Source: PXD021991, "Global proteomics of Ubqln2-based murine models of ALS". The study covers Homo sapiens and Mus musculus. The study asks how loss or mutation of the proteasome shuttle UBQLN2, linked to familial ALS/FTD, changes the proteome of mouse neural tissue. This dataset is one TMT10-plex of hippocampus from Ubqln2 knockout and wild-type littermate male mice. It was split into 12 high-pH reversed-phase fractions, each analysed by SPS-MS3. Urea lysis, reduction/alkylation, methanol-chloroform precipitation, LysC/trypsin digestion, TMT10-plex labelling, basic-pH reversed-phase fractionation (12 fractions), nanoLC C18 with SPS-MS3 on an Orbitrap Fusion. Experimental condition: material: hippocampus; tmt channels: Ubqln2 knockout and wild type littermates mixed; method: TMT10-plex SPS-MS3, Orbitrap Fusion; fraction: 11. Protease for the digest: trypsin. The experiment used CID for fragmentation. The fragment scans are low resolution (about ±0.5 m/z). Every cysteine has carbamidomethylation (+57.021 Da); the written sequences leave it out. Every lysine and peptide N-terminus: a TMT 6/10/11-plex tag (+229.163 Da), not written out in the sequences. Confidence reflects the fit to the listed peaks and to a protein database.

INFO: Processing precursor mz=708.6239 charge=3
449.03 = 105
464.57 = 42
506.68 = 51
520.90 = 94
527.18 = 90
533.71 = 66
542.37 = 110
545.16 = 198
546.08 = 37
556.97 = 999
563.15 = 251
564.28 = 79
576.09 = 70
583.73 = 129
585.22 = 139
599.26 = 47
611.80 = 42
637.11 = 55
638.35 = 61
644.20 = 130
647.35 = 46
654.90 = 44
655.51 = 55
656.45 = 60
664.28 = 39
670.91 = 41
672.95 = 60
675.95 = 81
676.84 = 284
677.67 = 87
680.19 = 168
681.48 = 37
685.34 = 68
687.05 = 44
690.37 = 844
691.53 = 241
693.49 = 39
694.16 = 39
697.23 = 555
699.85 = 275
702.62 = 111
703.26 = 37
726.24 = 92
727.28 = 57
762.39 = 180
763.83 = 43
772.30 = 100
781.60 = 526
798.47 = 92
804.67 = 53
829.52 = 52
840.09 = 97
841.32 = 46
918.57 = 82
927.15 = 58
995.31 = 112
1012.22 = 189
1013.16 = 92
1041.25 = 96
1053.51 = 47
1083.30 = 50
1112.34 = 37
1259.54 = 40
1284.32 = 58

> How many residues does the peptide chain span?
Peptide length = 15 residues.

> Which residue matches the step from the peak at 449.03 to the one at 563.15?
It works out to 114.12, which fits asparagine (N) (residue mass 114.04).

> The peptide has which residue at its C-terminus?
R, that is, arginine.

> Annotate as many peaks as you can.
556.97 b7(2+) | 781.60 b11(2+) | 699.85 b10(2+) | 563.15 y4 | 545.16 y4-18 | 1012.22 y8 | 585.22 b8(2+) | 702.62 precursor-18(3+) | 542.37 y9(2+) | 449.03 y3 | 772.30 b11-18(2+) | 840.09 y6 | 1041.25 b6 | 1013.16 y8 iso1 | 726.24 y5 | 918.57 b13(2+) | 564.28 y4 iso1 | 576.09 b8-18(2+) | 927.15 b5 | 1284.32 b9 | 727.28 y5 iso1 | 506.68 y8(2+) | 1083.30 y9 | 599.26 y10(2+) | 1112.34 b7

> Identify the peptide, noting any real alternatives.
* CFTCENAGDNYNCNR: 99%

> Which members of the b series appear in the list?
b5, b6, b7, b8, b9, b10, b11 and b13.

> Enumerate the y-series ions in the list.
y3, y4, y5, y6, y8, y9 and y10.

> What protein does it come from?
Ly6/PLAUR domain-containing protein 6B (LYPD6B, Q8NI32, Homo sapiens), residues 62 to 76; number of other genes with the same peptide: 1.

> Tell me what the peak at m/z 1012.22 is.
m/z: 1012.22 | Ion: y8 | Description: the last 8 residues (GDNYNCNR), charge 1+